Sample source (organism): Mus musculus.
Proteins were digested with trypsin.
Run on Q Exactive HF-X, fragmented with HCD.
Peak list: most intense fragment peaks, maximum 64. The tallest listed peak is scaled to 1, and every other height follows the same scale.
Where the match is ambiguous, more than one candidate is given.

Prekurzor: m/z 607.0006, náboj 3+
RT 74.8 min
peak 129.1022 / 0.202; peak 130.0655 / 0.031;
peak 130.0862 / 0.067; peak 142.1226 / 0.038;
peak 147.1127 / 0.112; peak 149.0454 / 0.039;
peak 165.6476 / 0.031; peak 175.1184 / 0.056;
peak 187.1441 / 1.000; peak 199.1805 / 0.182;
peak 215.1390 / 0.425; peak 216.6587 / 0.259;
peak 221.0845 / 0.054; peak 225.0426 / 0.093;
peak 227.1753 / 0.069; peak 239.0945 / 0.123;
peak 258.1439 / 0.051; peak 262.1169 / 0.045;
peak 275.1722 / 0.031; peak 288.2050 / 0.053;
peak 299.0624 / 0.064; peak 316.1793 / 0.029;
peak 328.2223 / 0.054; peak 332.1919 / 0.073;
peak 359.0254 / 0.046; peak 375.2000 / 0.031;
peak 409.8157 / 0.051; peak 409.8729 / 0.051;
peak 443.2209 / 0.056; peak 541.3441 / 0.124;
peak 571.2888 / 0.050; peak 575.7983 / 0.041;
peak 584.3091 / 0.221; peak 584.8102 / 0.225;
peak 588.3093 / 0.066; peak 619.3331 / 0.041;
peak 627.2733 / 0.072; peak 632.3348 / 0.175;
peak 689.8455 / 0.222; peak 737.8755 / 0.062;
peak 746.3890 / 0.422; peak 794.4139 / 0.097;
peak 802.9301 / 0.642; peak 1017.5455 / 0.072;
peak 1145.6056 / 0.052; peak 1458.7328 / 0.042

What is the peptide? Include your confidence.
TLLLDAYRVWQQGQK
Certainty: very strong

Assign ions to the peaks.
147.1127 → y1
275.1722 → y2
332.1919 → y3
588.3093 → y5
632.3348 → y10²⁺
689.8455 → y11²⁺
746.3890 → y12²⁺
802.9301 → y13²⁺
215.1390 → b2
328.2223 → b3
129.1022 → y1-H2O
130.0862 → y1-NH3
258.1439 → y2-NH3
443.2209 → y4-NH3
571.2888 → y5-NH3
737.8755 → y12-NH3²⁺
794.4139 → y13-NH3²⁺
187.1441 → a2
199.1805 → LL-CO internal
227.1753 → LL internal

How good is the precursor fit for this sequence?
Compared with the calculated m/z (607.0002), the error amounts to +0.6 ppm.

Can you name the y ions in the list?
y1, y2, y3, y5, y10, y11, y12 and y13.